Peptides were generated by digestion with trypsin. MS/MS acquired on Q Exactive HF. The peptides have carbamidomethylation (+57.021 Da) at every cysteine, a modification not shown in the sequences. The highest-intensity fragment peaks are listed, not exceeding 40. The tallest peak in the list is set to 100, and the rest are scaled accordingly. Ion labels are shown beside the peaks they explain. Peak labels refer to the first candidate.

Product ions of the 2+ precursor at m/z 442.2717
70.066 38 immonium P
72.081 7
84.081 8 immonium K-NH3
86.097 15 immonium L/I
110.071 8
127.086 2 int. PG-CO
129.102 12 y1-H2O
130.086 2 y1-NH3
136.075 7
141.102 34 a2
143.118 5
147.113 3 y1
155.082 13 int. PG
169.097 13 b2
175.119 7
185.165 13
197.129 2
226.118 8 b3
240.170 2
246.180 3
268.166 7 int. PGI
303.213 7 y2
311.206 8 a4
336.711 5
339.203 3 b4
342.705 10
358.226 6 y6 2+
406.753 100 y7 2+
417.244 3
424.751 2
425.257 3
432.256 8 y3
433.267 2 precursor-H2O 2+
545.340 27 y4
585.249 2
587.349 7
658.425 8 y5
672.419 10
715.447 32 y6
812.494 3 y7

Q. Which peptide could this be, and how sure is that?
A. APGILERK, 99%

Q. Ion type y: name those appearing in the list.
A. y1, y2, y3, y4, y5, y6 and y7.